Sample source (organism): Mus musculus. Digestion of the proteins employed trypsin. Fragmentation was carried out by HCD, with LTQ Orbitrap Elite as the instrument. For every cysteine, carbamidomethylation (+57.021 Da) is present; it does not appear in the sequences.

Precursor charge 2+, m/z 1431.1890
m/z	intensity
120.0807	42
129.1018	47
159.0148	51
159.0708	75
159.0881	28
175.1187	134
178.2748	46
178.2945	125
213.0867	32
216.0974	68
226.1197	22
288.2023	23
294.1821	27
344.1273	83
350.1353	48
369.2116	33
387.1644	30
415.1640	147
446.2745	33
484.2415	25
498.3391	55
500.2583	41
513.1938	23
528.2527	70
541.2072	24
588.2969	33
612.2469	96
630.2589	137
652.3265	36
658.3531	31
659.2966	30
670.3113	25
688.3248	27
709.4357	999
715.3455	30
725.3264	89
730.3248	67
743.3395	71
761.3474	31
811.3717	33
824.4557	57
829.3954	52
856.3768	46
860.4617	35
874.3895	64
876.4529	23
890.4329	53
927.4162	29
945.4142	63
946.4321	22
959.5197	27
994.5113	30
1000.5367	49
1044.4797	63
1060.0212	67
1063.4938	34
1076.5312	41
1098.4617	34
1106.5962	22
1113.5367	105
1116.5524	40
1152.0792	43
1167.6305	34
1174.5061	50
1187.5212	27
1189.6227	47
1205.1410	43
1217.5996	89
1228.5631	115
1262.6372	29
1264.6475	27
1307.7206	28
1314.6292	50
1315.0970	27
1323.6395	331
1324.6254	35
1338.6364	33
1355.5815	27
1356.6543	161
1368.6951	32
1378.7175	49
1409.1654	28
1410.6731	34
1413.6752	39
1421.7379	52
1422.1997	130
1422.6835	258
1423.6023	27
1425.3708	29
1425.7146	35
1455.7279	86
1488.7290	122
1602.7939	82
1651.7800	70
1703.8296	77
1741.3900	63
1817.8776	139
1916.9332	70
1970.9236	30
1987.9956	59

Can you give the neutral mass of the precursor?
Computed: 2860.363 Da. Method: (m/z − 1.00728) × 2.

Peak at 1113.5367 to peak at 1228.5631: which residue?
The spacing comes out at 115.0264. That corresponds to aspartate (D), residue mass 115.0269.

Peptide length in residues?
Peptide length = 25 residues.

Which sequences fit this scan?
SQPDMAIMAVNTFVKDCEDPNPLIR (prob. 99%)

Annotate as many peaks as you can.
120.0807 is imm(F), 175.1187 is y1, 213.0867 is internal PD, 216.0974 is b2, 226.1197 is internal QP, 288.2023 is y2, 344.1273 is internal PDM, 415.1640 is internal PDMA, 498.3391 is y4, 541.2072 is b5-H2O, 612.2469 is b6-H2O, 630.2589 is b6, 709.4357 is y6, 715.3455 is a7, 725.3264 is b7-H2O, 743.3395 is b7, 824.4557 is y7, 856.3768 is b8-H2O, 874.3895 is b8, 927.4162 is b9-H2O, 945.4142 is b9, 946.4321 is b17-NH3++, 994.5113 is y17++, 1044.4797 is b10, 1060.0212 is y18++, 1113.5367 is y9, 1116.5524 is y19++, 1152.0792 is y20++, 1217.5996 is y21++, 1228.5631 is y10, 1314.6292 is y23-H2O++, 1323.6395 is y23++, 1338.6364 is y11-H2O, 1356.6543 is y11, 1422.6835 is prec-NH3++, 1455.7279 is y12, 1602.7939 is y13, 1703.8296 is y14, 1817.8776 is y15, 1916.9332 is y16, 1987.9956 is y17